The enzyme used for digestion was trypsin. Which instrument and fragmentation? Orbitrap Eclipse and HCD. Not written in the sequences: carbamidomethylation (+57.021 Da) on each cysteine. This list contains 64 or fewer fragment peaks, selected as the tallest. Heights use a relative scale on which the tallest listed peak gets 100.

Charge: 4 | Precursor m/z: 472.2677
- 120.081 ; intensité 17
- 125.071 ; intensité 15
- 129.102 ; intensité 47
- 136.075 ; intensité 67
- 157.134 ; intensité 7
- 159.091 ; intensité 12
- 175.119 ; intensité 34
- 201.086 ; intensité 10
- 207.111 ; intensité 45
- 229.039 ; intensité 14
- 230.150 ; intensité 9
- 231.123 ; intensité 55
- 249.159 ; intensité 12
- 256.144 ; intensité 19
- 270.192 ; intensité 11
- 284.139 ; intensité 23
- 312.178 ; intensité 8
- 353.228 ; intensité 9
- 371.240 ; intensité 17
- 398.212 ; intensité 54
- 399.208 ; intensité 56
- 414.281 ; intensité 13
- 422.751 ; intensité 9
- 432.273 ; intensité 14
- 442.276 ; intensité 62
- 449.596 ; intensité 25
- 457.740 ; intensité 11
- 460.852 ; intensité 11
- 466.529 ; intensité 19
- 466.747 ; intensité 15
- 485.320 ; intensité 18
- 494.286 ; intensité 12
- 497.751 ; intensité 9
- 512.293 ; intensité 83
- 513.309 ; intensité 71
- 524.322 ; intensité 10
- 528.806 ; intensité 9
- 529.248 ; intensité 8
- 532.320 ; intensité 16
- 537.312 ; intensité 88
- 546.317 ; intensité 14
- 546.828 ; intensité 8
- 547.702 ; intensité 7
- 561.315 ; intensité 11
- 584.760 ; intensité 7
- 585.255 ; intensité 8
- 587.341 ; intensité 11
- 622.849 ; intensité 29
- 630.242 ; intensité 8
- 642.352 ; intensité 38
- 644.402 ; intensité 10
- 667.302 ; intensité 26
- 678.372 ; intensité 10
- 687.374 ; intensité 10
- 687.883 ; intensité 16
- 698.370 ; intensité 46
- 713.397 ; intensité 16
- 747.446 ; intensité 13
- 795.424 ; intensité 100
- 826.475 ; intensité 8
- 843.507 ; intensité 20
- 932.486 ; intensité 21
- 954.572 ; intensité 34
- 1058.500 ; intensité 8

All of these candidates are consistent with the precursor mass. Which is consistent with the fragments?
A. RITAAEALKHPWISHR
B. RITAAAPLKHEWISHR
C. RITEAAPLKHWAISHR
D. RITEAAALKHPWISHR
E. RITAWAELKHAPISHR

Chosen: A (RITAAEALKHPWISHR). Compare the matched b and y ions: 22 for A, 11 for B, 9 for C, 19 for D and 8 for E.

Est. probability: 99%
Explained peaks: 159.091 -> imm. W | 175.119 -> y1 | 201.086 -> internal AE | 256.144 -> internal PW-CO | 270.192 -> b2 | 284.139 -> internal PW | 312.178 -> y2 | 353.228 -> b3-H2O | 371.240 -> b3 | 398.212 -> y6^2 | 399.208 -> y3 | 414.281 -> a4 | 442.276 -> b4 | 457.740 -> y7-H2O^2 | 466.747 -> y7^2 | 485.320 -> a5 | 494.286 -> y4-H2O | 512.293 -> y4 | 513.309 -> b5 | 537.312 -> b10-H2O^2 | 546.317 -> b10^2 | 587.341 -> y9^2 | 622.849 -> y10^2 | 642.352 -> b6 | 678.372 -> y11-H2O^2 | 687.374 -> y11^2 | 687.883 -> b12^2 | 698.370 -> y5 | 713.397 -> b7 | 795.424 -> y6 | 826.475 -> b8 | 932.486 -> y7 | 954.572 -> b9